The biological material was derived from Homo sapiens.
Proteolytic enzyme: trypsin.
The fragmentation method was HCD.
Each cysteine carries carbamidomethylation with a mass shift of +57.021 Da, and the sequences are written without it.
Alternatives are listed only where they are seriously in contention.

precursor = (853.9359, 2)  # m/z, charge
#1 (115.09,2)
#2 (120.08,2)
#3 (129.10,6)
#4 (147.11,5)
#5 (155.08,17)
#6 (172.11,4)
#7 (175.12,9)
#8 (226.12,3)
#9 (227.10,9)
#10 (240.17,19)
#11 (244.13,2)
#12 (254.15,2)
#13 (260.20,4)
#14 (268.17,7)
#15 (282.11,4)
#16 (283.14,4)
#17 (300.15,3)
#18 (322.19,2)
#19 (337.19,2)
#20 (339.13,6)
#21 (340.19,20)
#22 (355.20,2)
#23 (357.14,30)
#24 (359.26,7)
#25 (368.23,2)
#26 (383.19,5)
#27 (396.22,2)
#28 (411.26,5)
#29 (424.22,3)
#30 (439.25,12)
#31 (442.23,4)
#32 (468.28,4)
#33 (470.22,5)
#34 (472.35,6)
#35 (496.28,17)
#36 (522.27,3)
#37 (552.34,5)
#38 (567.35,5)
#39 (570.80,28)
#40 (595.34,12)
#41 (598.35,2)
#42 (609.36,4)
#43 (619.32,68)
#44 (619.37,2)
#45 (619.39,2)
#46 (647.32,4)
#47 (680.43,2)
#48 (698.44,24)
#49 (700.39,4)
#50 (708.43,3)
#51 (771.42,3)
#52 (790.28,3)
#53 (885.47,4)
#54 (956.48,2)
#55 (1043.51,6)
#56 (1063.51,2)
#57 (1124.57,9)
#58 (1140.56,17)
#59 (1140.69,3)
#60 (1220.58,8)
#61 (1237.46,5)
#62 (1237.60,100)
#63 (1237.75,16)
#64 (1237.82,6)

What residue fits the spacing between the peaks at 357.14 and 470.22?
The observed gap, 113.08, agrees with the residue mass of leucine or isoleucine (L/I), 113.08.

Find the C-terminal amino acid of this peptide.
Arginine [R].

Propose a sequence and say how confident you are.
DSPGIPPSANAHQLFR
Assignment confidence: secure
Other candidates: n/a

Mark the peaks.
imm. F 120.08, y1 175.12, int PGI 268.17, b3-H2O 282.11, y2 322.19, b4-H2O 339.13, int SPGI 355.20, b4 357.14, a5 442.23, b5 470.22, y9++ 522.27, y10++ 570.80, y11++ 619.32, y5 700.39, y6 771.42, y7 885.47

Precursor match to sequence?
Theoretical m/z 853.9341; mass error +2.1 ppm.

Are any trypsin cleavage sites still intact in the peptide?
No site was missed.